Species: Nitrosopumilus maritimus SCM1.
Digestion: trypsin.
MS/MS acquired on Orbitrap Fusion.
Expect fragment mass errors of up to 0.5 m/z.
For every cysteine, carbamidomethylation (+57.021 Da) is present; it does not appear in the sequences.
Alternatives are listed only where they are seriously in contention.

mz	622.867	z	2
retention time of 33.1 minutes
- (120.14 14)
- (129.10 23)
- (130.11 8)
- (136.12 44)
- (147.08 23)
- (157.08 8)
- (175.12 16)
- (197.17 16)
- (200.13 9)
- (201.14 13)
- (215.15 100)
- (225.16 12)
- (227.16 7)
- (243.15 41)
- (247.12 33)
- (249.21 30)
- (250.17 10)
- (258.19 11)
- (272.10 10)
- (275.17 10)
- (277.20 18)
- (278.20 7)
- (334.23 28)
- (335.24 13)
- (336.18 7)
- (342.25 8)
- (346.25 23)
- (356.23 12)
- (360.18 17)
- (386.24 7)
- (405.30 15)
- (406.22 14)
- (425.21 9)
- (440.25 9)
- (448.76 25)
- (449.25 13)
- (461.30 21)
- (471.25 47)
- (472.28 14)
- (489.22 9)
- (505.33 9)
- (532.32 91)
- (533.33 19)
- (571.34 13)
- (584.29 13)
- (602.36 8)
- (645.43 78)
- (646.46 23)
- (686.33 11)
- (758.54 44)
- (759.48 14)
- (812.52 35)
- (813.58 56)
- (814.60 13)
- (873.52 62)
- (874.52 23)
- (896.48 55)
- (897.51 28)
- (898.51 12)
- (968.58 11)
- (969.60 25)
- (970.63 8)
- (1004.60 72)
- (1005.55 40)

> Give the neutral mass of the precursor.
Computed: 1243.719 Da. Method: (m/z − 1.00728) × 2.

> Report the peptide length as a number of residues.
It contains 11 residues.

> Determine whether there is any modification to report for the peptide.
Negative.

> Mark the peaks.
129.10 -> y_1-H2O+, 147.08 -> y_1+, 249.21 -> a_2+, 277.20 -> b_2+, 334.23 -> b_3+, 356.23 -> y_3-NH3+, 405.30 -> a_4+, 812.52 -> y_7+, 968.58 -> y_9+

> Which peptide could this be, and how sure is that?
YLGVPENVILK
Reliability: confident, 98%

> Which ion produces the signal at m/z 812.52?
m/z 812.52 is assigned as y_7+, that is, the last 7 residues (PENVILK), charge 1+.

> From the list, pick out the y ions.
y1, y7 and y9.